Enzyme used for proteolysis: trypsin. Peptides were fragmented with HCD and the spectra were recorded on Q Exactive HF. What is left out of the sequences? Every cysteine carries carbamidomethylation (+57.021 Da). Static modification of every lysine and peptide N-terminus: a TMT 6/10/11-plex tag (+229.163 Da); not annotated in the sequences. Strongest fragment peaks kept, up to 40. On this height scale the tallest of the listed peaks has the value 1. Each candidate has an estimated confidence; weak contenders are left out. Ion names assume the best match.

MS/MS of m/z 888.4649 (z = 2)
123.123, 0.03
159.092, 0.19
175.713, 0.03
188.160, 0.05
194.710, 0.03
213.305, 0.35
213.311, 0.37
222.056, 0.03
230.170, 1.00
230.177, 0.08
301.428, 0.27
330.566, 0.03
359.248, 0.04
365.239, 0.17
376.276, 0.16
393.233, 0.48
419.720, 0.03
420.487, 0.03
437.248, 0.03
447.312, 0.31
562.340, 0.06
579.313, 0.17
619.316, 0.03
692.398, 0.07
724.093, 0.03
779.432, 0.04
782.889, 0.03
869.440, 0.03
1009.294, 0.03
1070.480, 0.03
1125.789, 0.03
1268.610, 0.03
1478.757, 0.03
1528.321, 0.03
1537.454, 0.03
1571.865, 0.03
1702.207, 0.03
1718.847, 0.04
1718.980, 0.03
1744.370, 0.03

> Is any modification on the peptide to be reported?
No.

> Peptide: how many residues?
The peptide is 10 residues long.

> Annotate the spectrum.
y1 (376.276), y2 (447.312), y3 (562.340), y5 (869.440), b1 (393.233), b2 (579.313), b3 (692.398), b4 (779.432), y1-NH3 (359.248), a1 (365.239), imm W (159.092), cleaved tag (230.170)

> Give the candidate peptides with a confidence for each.
YWLSQCFDAK
Reliability: 99%

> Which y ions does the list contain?
y1, y2, y3 and y5.

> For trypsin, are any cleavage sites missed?
The peptide contains none.